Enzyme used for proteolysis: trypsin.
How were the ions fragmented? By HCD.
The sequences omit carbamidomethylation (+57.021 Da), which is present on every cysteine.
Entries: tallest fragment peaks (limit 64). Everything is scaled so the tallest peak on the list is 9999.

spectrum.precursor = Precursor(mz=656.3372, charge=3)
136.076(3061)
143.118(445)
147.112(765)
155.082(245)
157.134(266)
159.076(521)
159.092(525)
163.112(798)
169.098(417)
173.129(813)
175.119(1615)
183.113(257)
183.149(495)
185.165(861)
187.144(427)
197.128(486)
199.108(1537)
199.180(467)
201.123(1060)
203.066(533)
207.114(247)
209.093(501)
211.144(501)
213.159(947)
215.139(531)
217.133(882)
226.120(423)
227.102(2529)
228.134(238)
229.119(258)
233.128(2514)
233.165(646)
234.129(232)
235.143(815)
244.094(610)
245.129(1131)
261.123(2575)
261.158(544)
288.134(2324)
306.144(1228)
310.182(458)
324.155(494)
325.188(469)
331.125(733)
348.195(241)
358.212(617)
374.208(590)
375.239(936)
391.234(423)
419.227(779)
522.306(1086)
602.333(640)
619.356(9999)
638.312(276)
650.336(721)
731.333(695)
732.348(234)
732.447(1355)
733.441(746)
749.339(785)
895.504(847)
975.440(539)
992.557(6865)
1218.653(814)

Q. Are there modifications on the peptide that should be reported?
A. No modification to report.

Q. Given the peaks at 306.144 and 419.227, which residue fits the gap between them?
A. The residue mass of leucine or isoleucine (L/I) is 113.084, which matches the gap of 113.083.

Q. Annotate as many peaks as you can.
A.
136.076 → Y immonium
159.076 → b2
173.129 → internal-LS-28
175.119 → y1
183.113 → internal-LS-18
183.149 → internal-LP-28
199.108 → internal-PE-28
201.123 → internal-LS
203.066 → internal-SD
209.093 → internal-PE-18
211.144 → internal-LP
226.120 → internal-QP
227.102 → internal-PE
233.128 → internal-PY-28
233.165 → internal-FL-28
244.094 → internal-DQ
245.129 → y2-17
261.123 → internal-PY
261.158 → internal-FL
288.134 → b3-18
306.144 → b3
310.182 → y5(2+)
324.155 → internal-PEP
331.125 → internal-SDQ
358.212 → y3-17
374.208 → internal-PYL
375.239 → y3
391.234 → a4
419.227 → b4
522.306 → y4
602.333 → y5-17
619.356 → y5
650.336 → prec-18(3+)
731.333 → b7-18
732.447 → y6
749.339 → b7
895.504 → y7
975.440 → b9
992.557 → y8
1218.653 → y10

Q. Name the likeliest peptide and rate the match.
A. ASFLSDQPEPYLPFLSR
Probability: 99%